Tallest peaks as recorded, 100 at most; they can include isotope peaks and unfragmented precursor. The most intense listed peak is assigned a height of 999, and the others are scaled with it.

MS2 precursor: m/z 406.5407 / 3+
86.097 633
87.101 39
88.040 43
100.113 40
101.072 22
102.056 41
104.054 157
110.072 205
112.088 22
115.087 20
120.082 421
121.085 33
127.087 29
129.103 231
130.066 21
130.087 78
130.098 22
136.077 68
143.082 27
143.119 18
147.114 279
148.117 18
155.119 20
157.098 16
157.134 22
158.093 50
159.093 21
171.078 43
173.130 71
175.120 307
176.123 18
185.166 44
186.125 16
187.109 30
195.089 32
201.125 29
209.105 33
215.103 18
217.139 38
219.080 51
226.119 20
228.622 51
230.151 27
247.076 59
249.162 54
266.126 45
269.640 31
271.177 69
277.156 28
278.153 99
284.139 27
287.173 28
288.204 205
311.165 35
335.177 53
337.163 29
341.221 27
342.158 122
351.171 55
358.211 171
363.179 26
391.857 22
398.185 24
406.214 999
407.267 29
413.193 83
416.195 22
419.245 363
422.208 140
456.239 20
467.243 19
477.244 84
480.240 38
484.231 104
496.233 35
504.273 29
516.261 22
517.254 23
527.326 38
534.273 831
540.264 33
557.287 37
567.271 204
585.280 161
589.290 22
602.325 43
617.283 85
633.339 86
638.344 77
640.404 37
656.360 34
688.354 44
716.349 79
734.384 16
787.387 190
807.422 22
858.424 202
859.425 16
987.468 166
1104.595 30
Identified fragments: 175.12 [y1 +R], 288.20 [y2 +L], 419.25 [y3 +M], 534.27 [y4 +D], 633.34 [y5 +V], 734.38 [y6 +T], 342.16 [b3 +FGH], 413.19 [b4 +A], 484.23 [b5 +A], 585.28 [b6 +T], 158.09 [y1-NH3], 271.18 [y2-NH3], 516.26 [y4-H2O], 567.27 [b6-H2O], 284.14 [b6-H2O(2+)], 456.24 [a5], 557.29 [a6], 115.09 [int AA-CO], 143.08 [int AA], 173.13 [int TV-CO], 187.11 [int VD-CO], 195.09 [int GH], 201.13 [int TV], 209.11 [int HA], 215.10 [int VD], 219.08 [int DM-CO], 247.08 [int DM], 266.13 [int GHA], 337.16 [int GHAA], 86.10 [imm(L/I)], 88.04 [imm(D)], 104.05 [imm(M)], 110.07 [imm(H)], 112.09 [imm(R-NH3)], 120.08 [imm(F)], 87.10 [imm(L/I)+i], 121.09 [imm(F)+i], 176.12 [y1+i]
Leading candidate: FGHAATVDMLR
Probability correct: 99%
Modified residues: none
Precursor mass error: -1.6 ppm
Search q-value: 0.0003
Precursor neutral mass: 1216.600 Da

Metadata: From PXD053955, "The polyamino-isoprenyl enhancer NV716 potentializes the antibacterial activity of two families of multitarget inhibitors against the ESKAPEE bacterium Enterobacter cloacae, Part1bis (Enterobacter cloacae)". The sample was taken from Enterobacter cloacae. Sample details: strain: ATCC 23355; material: cell lysate; extract: streptavidin enrichment of click-labelled proteins. Digestion: trypsin. Instrument | Q Exactive Plus. Where isotope peaks gave a fragment's charge, it was converted to its singly charged m/z.